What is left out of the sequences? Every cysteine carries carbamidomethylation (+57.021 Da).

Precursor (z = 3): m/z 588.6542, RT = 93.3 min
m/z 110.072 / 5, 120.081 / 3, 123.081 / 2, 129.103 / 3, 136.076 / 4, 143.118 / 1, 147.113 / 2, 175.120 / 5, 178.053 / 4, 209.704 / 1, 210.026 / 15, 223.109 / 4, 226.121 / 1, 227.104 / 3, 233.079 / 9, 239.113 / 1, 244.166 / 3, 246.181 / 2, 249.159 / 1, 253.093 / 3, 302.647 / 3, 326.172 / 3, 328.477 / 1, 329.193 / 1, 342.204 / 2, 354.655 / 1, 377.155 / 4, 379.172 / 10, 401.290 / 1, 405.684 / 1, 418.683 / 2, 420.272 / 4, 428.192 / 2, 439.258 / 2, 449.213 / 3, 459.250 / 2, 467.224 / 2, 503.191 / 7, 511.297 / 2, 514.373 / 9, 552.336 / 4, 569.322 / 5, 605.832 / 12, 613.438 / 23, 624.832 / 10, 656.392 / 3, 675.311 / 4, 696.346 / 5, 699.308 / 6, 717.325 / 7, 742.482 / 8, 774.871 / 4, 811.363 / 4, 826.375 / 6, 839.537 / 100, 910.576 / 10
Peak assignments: 175.120 -> y1, 401.290 -> y3, 514.373 -> y4, 613.438 -> y5, 742.482 -> y6, 839.537 -> y7, 420.272 -> y7^2+, 910.576 -> y8, 503.191 -> b4, 717.325 -> b6, 699.308 -> b6-H2O, 418.683 -> b7-H2O^2+, 223.109 -> a2, 227.104 -> PE internal, 239.113 -> TH internal, 253.093 -> HD internal, 326.172 -> PEV internal, 342.204 -> EVL internal, 439.258 -> PEVL internal, 467.224 -> HDIT internal, 110.072 -> H immonium, 136.076 -> Y immonium
Candidate: SYHDITHAPEVLLLR (99%)
Modifications: none; Monoisotopic mass: 1762.9366 Da; Mass error: +2.4 ppm; Bonds covered: 9 of 14; Protein match: ER membrane protein complex subunit 1 (CHLRE_01g042550v5, A0A2K3E7I4); Protein positions: 532-546; Taxon: Chlamydomonas reinhardtii; Observed mass: 1762.941 Da; Order not shown by the fragments: S1-D4, I5-T6

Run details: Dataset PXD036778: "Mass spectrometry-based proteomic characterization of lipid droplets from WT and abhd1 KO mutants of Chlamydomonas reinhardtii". Material from Chlamydomonas reinhardtii was analysed. Recorded for this sample: material: isolated lipid droplets; treatment: nitrogen starvation; genotype: abhd1-1 knockout. The digestion used trypsin. MS instrument: Q Exactive HF.